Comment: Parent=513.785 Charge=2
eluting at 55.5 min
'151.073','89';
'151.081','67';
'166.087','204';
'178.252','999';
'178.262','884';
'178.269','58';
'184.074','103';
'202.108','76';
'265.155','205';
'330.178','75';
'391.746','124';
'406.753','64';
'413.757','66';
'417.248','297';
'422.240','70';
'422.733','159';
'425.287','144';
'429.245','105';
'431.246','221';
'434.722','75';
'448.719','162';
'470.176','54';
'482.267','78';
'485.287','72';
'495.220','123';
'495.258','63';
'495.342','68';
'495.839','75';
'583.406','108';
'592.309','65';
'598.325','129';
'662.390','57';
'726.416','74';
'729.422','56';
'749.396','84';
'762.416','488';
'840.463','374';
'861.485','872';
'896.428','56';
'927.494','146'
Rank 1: VSNKYGLVF
Certainty: 99%
PTMs: none; Chemical formula: C49H75N11O13; Bond coverage: 7 of 8; Protein's organism: Homo sapiens
Labelled peaks: 166.087 (y1), 265.155 (y2), 598.325 (y5), 726.416 (y6), 840.463 (y7), 927.494 (y8), 429.245 (b4), 592.309 (b5), 762.416 (b7), 861.485 (b8), 431.246 (b8++), 417.248 (y4-H2O), 422.240 (b8-H2O++), 422.733 (b8-NH3++), 330.178 (int. SNK)

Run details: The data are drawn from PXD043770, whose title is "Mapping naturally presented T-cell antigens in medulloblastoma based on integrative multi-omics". Species: Homo sapiens. Sample details: material: brain tumor tissue; clinical group: medulloblastoma; extract: HLA class I immunoprecipitation (W6/32). No protease step here; the peptides were measured undigested. The measurements used Orbitrap Fusion Lumos as the mass spectrometer and CID for fragmentation.